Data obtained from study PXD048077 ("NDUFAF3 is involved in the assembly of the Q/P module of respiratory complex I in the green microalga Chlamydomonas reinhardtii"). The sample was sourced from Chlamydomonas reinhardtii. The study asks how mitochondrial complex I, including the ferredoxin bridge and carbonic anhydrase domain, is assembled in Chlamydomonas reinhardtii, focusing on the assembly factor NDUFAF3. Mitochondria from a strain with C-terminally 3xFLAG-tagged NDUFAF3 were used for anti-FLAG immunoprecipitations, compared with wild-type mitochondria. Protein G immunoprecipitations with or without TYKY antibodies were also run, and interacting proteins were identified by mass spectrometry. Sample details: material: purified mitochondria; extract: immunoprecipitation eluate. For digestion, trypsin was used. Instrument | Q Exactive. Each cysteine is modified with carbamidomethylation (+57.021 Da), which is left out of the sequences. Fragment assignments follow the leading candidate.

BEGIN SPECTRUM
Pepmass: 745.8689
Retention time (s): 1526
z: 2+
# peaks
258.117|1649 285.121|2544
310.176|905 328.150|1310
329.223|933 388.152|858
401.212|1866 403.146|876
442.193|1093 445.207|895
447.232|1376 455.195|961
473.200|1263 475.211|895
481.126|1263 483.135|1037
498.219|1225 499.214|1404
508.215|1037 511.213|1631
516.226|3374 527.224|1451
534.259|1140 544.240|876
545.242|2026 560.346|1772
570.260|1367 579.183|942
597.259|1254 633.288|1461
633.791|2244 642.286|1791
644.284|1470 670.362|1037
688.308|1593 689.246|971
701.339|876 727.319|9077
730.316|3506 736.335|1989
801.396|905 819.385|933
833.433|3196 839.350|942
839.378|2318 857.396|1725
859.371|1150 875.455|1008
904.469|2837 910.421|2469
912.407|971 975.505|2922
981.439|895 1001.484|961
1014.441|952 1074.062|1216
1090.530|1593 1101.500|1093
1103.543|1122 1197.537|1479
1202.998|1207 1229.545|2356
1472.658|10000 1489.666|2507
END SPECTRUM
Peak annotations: [(516.226, "b5"), (833.433, "y9"), (975.505, "y11"), (904.469, "y10"), (1090.530, "y12"), (498.219, "b5-18"), (1014.441, "b11-18")]
Interpretation: TDALDAAGN[Deamidated]TTAAIGK
Reliability: fair
Next best: nothing close
Measured neutral mass: 1489.723 Da